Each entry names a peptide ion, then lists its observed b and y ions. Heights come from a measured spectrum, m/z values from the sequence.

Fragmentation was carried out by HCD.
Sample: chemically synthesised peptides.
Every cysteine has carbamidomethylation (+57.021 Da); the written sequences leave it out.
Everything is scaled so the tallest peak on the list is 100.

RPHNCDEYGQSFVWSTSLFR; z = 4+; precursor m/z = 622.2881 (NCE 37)
175.1190	41	y1
254.1611	60	b2
322.1874	10	y2
390.6639	14	b6++
391.2201	8	b3
435.2714	12	y3
455.1852	41	b7++
522.3035	34	y4
536.7169	23	b8++
565.2276	34	b9++
623.3511	40	y5
629.2569	23	b10++
665.2936	5	b5
672.7729	23	b11++
710.3832	86	y6
746.3071	9	b12++
780.3206	16	b6
896.4625	100	y7
909.3632	36	b7
995.5309	16	y8
1072.4265	22	b8
1129.4480	21	b9
1257.5066	7	b10

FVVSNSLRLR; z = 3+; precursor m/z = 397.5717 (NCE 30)
175.1190	4	y1
222.6557	1	y3++
247.1441	5	b2
279.1977	1	y4++
288.2030	1	y2
322.7137	1	y5++
346.2125	1	b3
379.7352	2	y6++
423.2512	19	y7++
444.3041	1	y3
472.7854	100	y8++
522.3196	22	y9++
557.3882	1	y4
644.4202	1	y5
758.4631	1	y6
845.4952	1	y7

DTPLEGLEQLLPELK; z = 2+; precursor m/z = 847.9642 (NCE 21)
147.1128	7	y1
427.2187	7	b4
486.2922	70	y4
599.3763	11	y5
726.3668	8	b7
739.9269	100	y13++
855.4094	8	b8
969.5615	18	y8
1096.5521	6	b10
1139.6670	21	y10
1209.6361	39	b11

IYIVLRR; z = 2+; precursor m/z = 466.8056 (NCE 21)
175.1190	100	y1
272.1899	9	y4++
277.1547	67	b2
328.7319	37	y5++
390.2387	22	b3
410.2636	31	y6++
444.3041	17	y3
543.3726	22	y4
656.4566	31	y5
758.4923	61	b6

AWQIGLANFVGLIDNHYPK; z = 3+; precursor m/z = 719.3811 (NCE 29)
147.1128	8	y1
244.1656	31	y2
258.1237	72	b2
386.1823	56	b3
387.1825	12	y6++
407.2289	9	y3
499.2664	11	b4
528.7773	6	y9++
556.2878	8	b5
578.3115	9	y10++
651.8457	7	y11++
658.3307	15	y5
669.3719	8	b6
708.8671	18	y12++
744.3857	33	y13++
773.3577	14	y6
800.9277	9	y14++
829.4385	100	y15++
885.9805	59	y16++
950.0098	29	y17++
1001.5203	10	b9
1056.5472	45	y9
1155.6157	16	y10
1302.6841	9	y11